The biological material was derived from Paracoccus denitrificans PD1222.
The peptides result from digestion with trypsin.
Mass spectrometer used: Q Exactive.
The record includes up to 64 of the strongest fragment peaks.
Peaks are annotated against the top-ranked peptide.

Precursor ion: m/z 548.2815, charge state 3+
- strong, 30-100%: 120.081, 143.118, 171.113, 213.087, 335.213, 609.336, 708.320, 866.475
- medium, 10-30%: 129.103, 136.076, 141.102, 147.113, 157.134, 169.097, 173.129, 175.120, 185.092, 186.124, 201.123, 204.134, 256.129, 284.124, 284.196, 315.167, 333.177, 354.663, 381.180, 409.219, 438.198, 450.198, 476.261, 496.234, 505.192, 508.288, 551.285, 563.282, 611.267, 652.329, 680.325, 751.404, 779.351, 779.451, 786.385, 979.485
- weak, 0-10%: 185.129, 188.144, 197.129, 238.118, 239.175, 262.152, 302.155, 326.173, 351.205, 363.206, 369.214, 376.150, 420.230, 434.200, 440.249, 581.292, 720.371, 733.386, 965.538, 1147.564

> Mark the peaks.
y1 = 147.113, y2 = 204.134, y3 = 333.177, y5 = 611.267, y6 = 708.320, y6++ = 354.663, y7 = 779.351, y11 = 1147.564, y13++ = 680.325, b2 = 171.113, b3 = 284.196, b8 = 751.404, y1-H2O = 129.103, y2-H2O = 186.124, y3-H2O = 315.167, y7-H2O++ = 381.180, b8-H2O = 733.386, a2 = 143.118, int PA-CO = 141.102, int LA-CO = 157.134, int PA = 169.097, int SL-CO = 173.129, int PD-CO = 185.092, int LA = 185.129, int SL = 201.123, int PD = 213.087, int PAS-H2O = 238.118, int PAS = 256.129, int DPA = 284.124, int LPD = 326.173, int PASL = 369.214, int PDY = 376.150, int PASLA = 440.249, int PDYE = 505.192, int PDPASL = 581.292, imm. Y = 136.076

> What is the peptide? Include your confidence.
AVLPDPASLAPDYEGK
Confidence: 0.99
Other candidates: n/a

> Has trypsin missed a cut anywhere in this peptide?
None present.